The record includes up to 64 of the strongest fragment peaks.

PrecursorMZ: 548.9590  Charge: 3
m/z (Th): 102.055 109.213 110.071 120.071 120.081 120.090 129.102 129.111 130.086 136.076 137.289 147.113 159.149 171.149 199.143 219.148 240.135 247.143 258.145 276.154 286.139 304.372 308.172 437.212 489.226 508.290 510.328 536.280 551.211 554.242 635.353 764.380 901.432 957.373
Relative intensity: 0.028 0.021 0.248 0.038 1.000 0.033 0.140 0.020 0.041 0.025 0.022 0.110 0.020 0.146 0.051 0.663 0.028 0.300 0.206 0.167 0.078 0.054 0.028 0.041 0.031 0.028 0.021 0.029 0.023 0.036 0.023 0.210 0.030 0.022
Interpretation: VFVVEGLHPIYDEK
Chance of being right: 0.99
Formula: C78H117N17O22 | Theoretical neutral mass: 1643.8559 Da | Error: -0.4 ppm | Explained intensity: 90% | Residues the ladder does not order: V1-F2, V3-E5, G6-L7, P9-I10, Y11-D12
Peaks accounted for: 102.06 = imm(E), 110.07 = imm(H), 120.08 = imm(F), 129.10 = y1-H2O, 130.09 = y1-NH3, 136.08 = imm(Y), 147.11 = y1, 171.15 = internal-VV-CO, 199.14 = internal-VV, 219.15 = a2, 247.14 = b2, 258.15 = y2-H2O, 276.15 = y2, 286.14 = internal-VEG, 308.17 = internal-GLH, 437.21 = internal-EGLH, 536.28 = y9^2, 554.24 = y4, 764.38 = y6, 901.43 = y7

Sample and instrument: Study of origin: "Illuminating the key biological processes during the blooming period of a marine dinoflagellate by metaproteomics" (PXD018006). Sampled organism(s): Prorocentrum donghaiense. Sample details: material: cells (field phytoplankton); setting: coastal sea, dinoflagellate bloom area; extract: tryptic peptides, high-pH reversed-phase fraction. Enzyme: trypsin. Spectra from Q Exactive HF, fragmentation method HCD.